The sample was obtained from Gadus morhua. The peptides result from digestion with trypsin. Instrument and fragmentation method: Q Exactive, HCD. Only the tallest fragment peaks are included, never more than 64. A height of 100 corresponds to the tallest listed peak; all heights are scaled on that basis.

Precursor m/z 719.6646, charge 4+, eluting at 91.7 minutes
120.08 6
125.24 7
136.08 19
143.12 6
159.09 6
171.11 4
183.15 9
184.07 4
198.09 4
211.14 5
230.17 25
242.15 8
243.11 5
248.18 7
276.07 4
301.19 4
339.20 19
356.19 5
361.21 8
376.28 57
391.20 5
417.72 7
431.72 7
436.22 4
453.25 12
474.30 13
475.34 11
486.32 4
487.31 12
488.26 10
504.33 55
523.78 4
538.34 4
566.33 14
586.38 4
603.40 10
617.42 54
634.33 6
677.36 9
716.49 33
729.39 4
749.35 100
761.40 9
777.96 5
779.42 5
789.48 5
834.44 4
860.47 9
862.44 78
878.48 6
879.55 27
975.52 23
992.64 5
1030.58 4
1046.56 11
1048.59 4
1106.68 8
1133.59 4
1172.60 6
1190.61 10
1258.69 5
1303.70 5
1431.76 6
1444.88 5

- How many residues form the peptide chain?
  Residues: 21.

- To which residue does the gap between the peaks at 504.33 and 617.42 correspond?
  Gap: 113.09 | Match: leucine or isoleucine (L/I) | Residue mass: 113.08

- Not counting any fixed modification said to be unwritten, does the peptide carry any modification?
  Yes (a TMT 6/10/11-plex tag on the N-terminus, carbamidomethylation on C3 and a TMT 6/10/11-plex tag on K21).

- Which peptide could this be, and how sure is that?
  [TMT6plex]-MIC[Carbamidomethyl]DIIASGIQPLQNLYVIQK[TMT6plex]
Confidence: fairly confident, 90%
Other candidates: n/a

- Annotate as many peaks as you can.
  * 749.35 = b4
* 862.44 = b5
* 376.28 = y1
* 504.33 = y2
* 617.42 = y3
* 716.49 = y4
* 879.55 = y5
* 230.17 = cleaved tag
* 975.52 = b6
* 339.20 = internal IQP
* 136.08 = Imm-Y
* 566.33 = internal PLQNL
* 474.30 = b2
* 487.31 = y2-NH3
* 453.25 = internal PLQN
* 1046.56 = b7
* 1190.61 = b9
* 183.15 = internal PL-CO
* 361.21 = b1
* 1106.68 = y7
* 242.15 = internal IQ
* 1431.76 = b11
* 634.33 = b3
* 143.12 = internal GI-CO
* 1172.60 = b9-H2O
* 1444.88 = y10
* 992.64 = y6
* 1303.70 = b10
* 243.11 = internal QN
* 356.19 = internal LQN
* 391.20 = internal NLY
* 211.14 = internal PL
* 1133.59 = b8
* 171.11 = internal GI
* 486.32 = y2-H2O
* 729.39 = internal PLQNLY
* 834.44 = a5
* 276.07 = internal C[Carbamidomethyl]D

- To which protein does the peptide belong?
  Maleylacetoacetate isomerase (GSTZ1, A0A8C5BTI3), residues 106 to 126.